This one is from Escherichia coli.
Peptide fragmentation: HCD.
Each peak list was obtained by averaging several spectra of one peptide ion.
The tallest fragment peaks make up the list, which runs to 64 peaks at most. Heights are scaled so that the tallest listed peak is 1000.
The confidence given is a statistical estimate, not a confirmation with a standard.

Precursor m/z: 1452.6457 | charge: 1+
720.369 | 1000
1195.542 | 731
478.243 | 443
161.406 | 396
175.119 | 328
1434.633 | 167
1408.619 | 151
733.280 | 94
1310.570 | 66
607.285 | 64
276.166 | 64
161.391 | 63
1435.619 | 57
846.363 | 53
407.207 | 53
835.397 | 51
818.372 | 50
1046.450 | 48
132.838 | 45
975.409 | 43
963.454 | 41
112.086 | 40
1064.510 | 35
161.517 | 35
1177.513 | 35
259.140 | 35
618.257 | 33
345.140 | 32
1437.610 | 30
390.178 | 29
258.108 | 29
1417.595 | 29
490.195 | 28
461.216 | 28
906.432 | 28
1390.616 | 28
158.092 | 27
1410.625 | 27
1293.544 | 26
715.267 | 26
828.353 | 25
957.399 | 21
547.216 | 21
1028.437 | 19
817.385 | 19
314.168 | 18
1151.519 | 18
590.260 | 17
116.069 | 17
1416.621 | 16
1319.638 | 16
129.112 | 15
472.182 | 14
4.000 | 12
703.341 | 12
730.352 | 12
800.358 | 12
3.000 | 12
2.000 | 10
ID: AADMTGADIEAMTR
Assignment confidence: 99%
Lower-ranked matches: none close
PTMs: none
Molecular formula: C57H97N17O23S2
Calculated mass: 1451.6385 Da
Matched intensity: 77%
Source protein: Large ribosomal subunit protein uL11 (rplK, P0A7J7)
Taxon: Escherichia coli
Order not shown by the fragments: none
Interpreted peaks: 175.119: y1, 276.166: y2, 407.207: y3, 478.243: y4, 607.285: y5, 720.369: y6, 835.397: y7, 906.432: y8, 963.454: y9, 1064.510: y10, 1195.542: y11, 1310.570: y12, 258.108: b3, 490.195: b5, 547.216: b6, 618.257: b7, 733.280: b8, 846.363: b9, 975.409: b10, 1046.450: b11, 817.385: y7-H2O, 818.372: y7-NH3, 1293.544: y12-NH3, 715.267: b8-H2O, 828.353: b9-H2O, 957.399: b10-H2O, 1028.437: b11-H2O, 590.260: a7, 1434.633: precursor-H2O, 1435.619: precursor-NH3, 314.168: internal IEA, 345.140: internal TGAD, 112.086: immonium R-NH3, 129.112: immonium R